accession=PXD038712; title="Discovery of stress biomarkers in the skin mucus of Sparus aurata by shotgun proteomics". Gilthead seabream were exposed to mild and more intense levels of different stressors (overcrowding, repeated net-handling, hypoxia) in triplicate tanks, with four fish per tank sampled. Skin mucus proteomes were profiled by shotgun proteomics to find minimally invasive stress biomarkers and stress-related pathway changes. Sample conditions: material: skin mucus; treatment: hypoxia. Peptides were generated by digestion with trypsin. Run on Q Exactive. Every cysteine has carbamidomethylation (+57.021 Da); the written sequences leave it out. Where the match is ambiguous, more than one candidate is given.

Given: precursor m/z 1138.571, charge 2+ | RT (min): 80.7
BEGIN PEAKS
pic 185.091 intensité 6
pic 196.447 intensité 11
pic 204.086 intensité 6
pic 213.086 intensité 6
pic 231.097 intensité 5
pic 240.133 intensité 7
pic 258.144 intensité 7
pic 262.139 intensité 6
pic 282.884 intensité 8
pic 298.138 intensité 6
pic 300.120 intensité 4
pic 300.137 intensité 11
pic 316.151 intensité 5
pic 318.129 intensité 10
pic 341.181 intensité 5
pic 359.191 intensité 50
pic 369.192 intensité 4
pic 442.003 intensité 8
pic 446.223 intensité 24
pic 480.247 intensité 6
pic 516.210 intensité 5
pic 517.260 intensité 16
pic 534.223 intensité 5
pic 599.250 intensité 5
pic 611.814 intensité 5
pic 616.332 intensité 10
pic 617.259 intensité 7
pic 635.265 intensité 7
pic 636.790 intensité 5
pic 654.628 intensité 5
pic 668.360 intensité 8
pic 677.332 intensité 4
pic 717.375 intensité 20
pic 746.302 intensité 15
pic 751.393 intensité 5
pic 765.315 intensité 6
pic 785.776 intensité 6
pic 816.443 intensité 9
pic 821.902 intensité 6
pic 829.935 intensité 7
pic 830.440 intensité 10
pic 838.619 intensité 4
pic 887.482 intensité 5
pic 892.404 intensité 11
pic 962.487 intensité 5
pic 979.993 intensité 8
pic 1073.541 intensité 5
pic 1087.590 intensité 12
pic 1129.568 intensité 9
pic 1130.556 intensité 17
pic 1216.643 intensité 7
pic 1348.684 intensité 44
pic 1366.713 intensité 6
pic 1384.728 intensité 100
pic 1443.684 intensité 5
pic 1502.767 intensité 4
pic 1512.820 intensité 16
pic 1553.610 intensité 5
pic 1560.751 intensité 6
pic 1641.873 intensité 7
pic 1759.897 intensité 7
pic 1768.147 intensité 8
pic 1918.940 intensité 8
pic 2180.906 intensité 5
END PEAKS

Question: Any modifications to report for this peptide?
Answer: Nope.

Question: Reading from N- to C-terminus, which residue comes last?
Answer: That is lysine (K).

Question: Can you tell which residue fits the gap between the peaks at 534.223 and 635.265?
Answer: The residue mass of threonine (T) is 101.048, which matches the gap of 101.042.

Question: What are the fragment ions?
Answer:
262.14 y2
359.19 y3
446.22 y4
517.26 y5
616.33 y6
717.38 y7
816.44 y8
887.48 y9
1087.59 y11
1216.64 y12
1384.73 y14
1512.82 y15
1641.87 y16
979.99 y19++
534.22 b5
635.27 b6
892.40 b8
341.18 y3-H2O
1366.71 y14-H2O
300.14 b3-H2O
516.21 b5-H2O
617.26 b6-H2O
746.30 b7-H2O
636.79 b12-H2O++
821.90 b16-H2O++
1129.57 prec-H2O++
185.09 internal-SP
213.09 internal-PD
231.10 internal-TE
240.13 internal-EK-H2O
258.14 internal-EK
298.14 internal-PAE
300.12 internal-SPD
316.15 internal-VTD
318.13 internal-TDT

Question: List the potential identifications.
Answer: MSVTDTEKPAETVAVTVASPDK, 0.99